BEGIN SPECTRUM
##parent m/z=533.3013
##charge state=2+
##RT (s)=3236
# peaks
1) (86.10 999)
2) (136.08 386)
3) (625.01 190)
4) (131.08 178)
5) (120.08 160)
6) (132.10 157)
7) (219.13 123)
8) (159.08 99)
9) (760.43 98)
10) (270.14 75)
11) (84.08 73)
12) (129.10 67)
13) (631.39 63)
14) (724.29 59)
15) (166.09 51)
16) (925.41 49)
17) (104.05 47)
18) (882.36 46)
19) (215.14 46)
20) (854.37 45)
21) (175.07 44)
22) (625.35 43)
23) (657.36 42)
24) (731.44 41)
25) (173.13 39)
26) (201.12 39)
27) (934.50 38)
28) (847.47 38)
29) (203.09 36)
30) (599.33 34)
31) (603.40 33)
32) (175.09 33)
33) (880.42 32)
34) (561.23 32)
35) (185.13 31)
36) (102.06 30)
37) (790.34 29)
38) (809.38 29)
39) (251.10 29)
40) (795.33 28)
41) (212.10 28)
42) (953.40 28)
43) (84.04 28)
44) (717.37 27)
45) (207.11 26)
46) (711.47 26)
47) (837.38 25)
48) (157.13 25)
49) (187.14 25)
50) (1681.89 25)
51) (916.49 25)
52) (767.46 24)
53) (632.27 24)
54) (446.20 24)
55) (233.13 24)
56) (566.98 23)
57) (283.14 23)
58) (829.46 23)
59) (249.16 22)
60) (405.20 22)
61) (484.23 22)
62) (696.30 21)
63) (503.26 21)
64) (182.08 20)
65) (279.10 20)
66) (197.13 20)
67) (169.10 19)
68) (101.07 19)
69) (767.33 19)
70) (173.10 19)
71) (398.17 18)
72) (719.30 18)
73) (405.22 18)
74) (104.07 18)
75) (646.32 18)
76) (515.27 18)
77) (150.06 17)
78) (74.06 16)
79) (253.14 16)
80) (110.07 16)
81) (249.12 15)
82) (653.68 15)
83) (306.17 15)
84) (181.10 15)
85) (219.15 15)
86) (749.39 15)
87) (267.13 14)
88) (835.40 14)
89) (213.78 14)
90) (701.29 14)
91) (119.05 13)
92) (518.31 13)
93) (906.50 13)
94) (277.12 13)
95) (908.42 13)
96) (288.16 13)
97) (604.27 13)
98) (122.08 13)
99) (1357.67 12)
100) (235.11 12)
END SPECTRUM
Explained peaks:
132.10 y1
219.13 y2
306.17 y3
249.12 b2
405.22 b3
518.31 b4
631.39 b5
760.43 b6
847.47 b7
934.50 b8
201.12 y2-H2O
288.16 y3-H2O
829.46 b7-H2O
916.49 b8-H2O
603.40 a5
906.50 a8
74.06 Imm-T
84.04 Imm-E-H2O
86.10 Imm-L/I
102.06 Imm-E
120.08 Imm-F
Interpretation: FTRLIESSL
ID confidence: very high
Elemental formula: C48H80N12O15
Precursor error: +1.3 ppm
Matched intensity: 40%
Bond coverage: 7 of 8
Residues whose order the peaks leave open: F1-T2

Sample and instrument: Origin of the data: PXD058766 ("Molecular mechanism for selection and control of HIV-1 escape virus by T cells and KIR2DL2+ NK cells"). Species listed for the study: Homo sapiens and Human immunodeficiency virus 1. No protease was used to prepare these peptides. Source instrument: Q Exactive HF.